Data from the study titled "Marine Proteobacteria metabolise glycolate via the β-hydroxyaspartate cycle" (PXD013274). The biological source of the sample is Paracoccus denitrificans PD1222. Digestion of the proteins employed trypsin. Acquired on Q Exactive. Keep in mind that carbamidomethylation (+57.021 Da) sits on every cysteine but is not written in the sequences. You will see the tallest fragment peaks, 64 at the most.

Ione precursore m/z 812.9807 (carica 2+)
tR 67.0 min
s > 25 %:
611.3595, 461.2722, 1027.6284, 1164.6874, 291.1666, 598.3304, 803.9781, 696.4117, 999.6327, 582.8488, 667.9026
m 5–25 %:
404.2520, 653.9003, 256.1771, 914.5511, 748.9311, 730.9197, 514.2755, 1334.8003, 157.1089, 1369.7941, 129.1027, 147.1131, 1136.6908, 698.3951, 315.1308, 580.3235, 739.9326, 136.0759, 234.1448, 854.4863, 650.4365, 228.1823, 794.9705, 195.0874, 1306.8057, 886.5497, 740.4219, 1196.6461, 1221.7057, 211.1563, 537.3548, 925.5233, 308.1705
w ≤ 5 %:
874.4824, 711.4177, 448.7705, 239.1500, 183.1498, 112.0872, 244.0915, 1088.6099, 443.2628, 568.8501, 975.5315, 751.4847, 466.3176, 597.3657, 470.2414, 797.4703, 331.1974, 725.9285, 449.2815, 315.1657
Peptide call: RVPIALTYIHGIGSK - firm, 99%
Modifications: none | Molecular formula: C75H125N21O19 | Monoisotopic mass: 1623.9461 Da | From protein: Small ribosomal subunit protein uS13 (rpsM, A1B050) | Location: 14-28 | Protein's organism: Paracoccus denitrificans | Observed mass: 1623.947 Da | Residues the ladder does not order: R1-V2, P3-I4
Ions assigned: 112.0872 immonium R-NH3, 129.1027 y1-H2O, 136.0759 immonium Y, 147.1131 y1, 195.0874 internal-HG, 228.1823 a2, 234.1448 y2, 239.1500 b2-NH3, 256.1771 b2, 291.1666 y3, 308.1705 internal-IHG, 315.1657 internal-GIGS, 404.2520 y4, 443.2628 y5-H2O, 448.7705 b8-H2O++, 449.2815 b4-NH3, 461.2722 y5, 466.3176 b4, 537.3548 b5, 580.3235 y11++, 582.8488 b10++, 598.3304 y6, 611.3595 b11++, 650.4365 b6, 667.9026 b12++, 696.4117 b13++, 711.4177 y7, 725.9285 y14-H2O++, 730.9197 b14-H2O++, 739.9326 b14++, 751.4847 b7, 803.9781 precursor-H2O++, 874.4824 y8, 886.5497 a8, 914.5511 b8, 975.5315 y9, 999.6327 a9, 1027.6284 b9, 1088.6099 y10, 1136.6908 a10, 1164.6874 b10, 1221.7057 b11, 1306.8057 a12, 1334.8003 b12, 1369.7941 y13
Probable second peptide in the scan: AGDAIAEAAGVALPGQGR (2+, m/z 812.43): 244.0915 b3, 315.1308 b4, 514.2755 y5, 698.3951 y7, 797.4703 y8, 854.4863 y9, 925.5233 y10, 1196.6461 y13